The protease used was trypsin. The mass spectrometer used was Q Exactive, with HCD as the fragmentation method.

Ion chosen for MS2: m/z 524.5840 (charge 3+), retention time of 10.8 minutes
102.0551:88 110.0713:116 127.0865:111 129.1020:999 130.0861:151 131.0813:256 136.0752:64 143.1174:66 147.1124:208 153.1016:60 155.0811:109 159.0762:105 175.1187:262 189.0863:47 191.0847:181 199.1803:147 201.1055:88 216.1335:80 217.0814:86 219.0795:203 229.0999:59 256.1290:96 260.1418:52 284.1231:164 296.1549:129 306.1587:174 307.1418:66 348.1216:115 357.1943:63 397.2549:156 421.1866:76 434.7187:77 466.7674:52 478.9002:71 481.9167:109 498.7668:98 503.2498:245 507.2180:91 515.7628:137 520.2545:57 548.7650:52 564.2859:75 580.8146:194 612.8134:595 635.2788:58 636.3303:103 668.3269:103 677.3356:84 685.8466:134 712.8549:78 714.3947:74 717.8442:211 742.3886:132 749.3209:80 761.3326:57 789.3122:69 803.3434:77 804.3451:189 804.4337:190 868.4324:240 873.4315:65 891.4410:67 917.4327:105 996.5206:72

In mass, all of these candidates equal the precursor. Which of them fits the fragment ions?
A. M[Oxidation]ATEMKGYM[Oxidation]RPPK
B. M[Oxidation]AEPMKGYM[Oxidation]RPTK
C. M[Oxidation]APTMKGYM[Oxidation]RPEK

B = M[Oxidation]AEPMKGYM[Oxidation]RPTK.

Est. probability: 0.99
Peak annotations: 102.0551 = imm. E | 129.1020 = y1-18 | 130.0861 = y1-17 | 136.0752 = imm. Y | 147.1124 = y1 | 155.0811 = b2-64 | 191.0847 = a2 | 219.0795 = b2 | 284.1231 = b3-64 | 348.1216 = b3 | 357.1943 = int. PMK | 434.7187 = y7(2+) | 466.7674 = y8-64(2+) | 498.7668 = y8(2+) | 503.2498 = prec-64(3+) | 564.2859 = y9(2+) | 580.8146 = y10-64(2+) | 612.8134 = y10(2+) | 668.3269 = y11-18(2+) | 677.3356 = y11(2+) | 712.8549 = y12(2+) | 761.3326 = b7 | 804.4337 = y7-64 | 868.4324 = y7 | 996.5206 = y8